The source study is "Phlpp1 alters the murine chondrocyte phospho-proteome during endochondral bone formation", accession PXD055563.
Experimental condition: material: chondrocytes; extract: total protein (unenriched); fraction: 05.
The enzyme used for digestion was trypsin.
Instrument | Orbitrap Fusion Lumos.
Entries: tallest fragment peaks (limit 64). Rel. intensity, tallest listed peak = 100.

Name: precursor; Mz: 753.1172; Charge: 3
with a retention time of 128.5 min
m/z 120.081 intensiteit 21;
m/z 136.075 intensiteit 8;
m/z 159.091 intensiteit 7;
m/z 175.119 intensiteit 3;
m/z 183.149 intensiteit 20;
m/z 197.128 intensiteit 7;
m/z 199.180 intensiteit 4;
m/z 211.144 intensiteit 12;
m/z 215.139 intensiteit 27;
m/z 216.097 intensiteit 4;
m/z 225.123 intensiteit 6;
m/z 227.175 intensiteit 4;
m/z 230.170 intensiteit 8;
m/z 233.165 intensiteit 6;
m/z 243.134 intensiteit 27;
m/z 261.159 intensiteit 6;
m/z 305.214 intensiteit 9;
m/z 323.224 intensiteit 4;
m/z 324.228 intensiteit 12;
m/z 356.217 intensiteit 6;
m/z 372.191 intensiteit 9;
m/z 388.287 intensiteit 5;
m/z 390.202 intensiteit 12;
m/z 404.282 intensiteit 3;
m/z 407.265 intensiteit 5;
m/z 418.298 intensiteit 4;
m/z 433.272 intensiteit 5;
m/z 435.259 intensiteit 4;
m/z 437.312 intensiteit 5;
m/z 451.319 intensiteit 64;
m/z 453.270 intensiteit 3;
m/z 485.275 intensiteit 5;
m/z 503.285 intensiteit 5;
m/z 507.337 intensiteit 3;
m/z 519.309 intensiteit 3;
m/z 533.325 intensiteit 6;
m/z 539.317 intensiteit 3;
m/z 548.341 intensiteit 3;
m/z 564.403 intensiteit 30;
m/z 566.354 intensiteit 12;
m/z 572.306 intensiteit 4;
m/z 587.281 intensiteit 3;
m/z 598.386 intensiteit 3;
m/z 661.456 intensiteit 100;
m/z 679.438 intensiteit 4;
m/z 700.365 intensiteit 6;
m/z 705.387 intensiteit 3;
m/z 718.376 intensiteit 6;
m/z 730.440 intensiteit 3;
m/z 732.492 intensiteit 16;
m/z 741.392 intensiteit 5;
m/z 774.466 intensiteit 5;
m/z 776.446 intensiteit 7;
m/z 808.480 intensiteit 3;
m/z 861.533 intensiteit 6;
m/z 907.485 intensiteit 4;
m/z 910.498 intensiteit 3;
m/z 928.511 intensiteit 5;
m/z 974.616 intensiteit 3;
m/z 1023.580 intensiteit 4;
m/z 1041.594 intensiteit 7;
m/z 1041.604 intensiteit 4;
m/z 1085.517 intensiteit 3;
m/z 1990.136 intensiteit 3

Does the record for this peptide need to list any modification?
Yes, specifically a TMTpro tag on K17.

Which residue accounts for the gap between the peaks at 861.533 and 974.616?
The gap is 113.083, which matches leucine or isoleucine (L/I), residue mass 113.084.

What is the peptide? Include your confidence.
EIFLSQPILLELEAPLK[TMTpro]
Confidence: high

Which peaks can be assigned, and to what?
120.08 -> imm. F | 183.15 -> PI-CO internal | 199.18 -> IL-CO internal | 211.14 -> PI internal | 215.14 -> a2 | 216.10 -> SQ internal | 225.12 -> b2-H2O | 227.18 -> IL internal | 233.17 -> IF-CO internal | 243.13 -> b2 | 261.16 -> IF internal | 305.21 -> intact tag | 324.23 -> PIL internal | 356.22 -> LLE internal | 372.19 -> b3-H2O | 390.20 -> b3 | 437.31 -> PILL internal | 451.32 -> y1 | 485.28 -> b4-H2O | 503.29 -> b4 | 564.40 -> y2 | 566.35 -> PILLE internal | 572.31 -> b5-H2O | 661.46 -> y3 | 679.44 -> PILLEL internal | 700.37 -> b6-H2O | 718.38 -> b6 | 732.49 -> y4 | 861.53 -> y5 | 910.50 -> b8-H2O | 928.51 -> b8 | 974.62 -> y6 | 1023.58 -> b9-H2O | 1041.59 -> b9